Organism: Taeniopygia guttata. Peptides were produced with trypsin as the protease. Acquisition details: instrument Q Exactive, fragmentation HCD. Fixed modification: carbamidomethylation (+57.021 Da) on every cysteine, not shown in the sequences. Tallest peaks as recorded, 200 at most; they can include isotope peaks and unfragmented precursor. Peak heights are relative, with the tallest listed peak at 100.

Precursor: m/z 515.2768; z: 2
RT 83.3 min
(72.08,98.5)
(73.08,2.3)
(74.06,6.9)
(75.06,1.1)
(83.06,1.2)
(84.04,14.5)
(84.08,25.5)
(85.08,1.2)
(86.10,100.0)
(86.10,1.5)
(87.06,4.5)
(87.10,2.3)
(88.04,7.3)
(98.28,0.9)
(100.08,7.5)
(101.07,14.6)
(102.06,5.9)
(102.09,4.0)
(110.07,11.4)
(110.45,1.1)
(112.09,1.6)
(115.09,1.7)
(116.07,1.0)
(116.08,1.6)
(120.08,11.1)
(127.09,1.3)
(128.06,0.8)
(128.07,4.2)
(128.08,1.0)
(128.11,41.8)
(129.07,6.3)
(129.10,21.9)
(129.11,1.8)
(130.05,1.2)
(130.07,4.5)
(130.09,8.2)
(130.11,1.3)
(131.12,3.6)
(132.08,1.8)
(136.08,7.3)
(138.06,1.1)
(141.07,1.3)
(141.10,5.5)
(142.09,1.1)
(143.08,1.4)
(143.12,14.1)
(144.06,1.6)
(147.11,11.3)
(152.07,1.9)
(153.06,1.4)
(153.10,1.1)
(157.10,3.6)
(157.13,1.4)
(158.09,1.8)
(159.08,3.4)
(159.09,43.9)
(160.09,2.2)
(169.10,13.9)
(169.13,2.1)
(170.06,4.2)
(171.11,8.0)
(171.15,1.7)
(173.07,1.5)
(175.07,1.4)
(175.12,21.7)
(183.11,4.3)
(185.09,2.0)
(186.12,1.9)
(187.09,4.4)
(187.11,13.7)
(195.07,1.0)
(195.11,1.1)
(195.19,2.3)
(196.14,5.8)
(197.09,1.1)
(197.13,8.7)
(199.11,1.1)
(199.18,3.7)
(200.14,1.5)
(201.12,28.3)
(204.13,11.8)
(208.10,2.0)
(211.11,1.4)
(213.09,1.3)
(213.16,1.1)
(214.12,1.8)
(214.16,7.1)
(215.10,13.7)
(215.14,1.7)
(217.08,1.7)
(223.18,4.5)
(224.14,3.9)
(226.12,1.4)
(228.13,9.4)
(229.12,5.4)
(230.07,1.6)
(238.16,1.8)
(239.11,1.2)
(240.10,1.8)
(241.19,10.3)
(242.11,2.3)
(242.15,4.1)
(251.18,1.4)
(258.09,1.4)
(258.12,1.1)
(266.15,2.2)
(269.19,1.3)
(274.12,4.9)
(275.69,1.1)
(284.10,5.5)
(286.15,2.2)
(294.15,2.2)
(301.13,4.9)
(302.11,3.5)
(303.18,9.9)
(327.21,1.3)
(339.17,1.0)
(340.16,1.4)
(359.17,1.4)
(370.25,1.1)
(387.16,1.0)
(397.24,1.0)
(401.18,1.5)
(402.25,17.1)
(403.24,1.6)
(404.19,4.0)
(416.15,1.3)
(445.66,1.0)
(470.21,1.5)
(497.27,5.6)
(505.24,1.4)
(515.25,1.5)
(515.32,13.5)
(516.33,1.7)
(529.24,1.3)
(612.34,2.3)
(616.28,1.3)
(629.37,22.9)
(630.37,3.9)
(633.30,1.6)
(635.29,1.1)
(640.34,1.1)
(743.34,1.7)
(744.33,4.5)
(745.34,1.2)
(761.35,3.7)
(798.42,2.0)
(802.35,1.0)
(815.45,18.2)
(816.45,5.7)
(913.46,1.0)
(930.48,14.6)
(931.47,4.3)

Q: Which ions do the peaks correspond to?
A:
m/z 86.10: L/I immonium
m/z 72.08: V immonium
m/z 159.09: W immonium
m/z 629.37: y(5)
m/z 175.12: y(1)
m/z 815.45: y(6)
m/z 402.25: y(3)
m/z 101.07: Q immonium
m/z 930.48: y(7)
m/z 84.04: Q-NH3 immonium
m/z 215.10: b(2)
m/z 187.11: a(2)
m/z 303.18: y(2)
m/z 228.13: int NL
m/z 88.04: D immonium
m/z 274.12: int DW-CO
m/z 301.13: int WN
m/z 87.06: N immonium
m/z 630.37: y(5) 13C
m/z 302.11: int DW
m/z 612.34: y(5)-NH3
m/z 87.10: L/I immonium 13C
m/z 73.08: V immonium 13C
m/z 286.15: y(2)-NH3
m/z 160.09: W immonium 13C
m/z 798.42: y(6)-NH3
m/z 129.11: R immonium
m/z 158.09: y(1)-NH3
m/z 112.09: R-NH3 immonium
m/z 200.14: int NL-CO
m/z 401.18: b(3)
m/z 529.24: int DWNL
m/z 416.15: int DWN
m/z 213.16: int LV
m/z 197.09: b(2)-H2O
m/z 913.46: y(7)-NH3

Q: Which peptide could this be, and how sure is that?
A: VDWNLVQR
Probability correct: 99%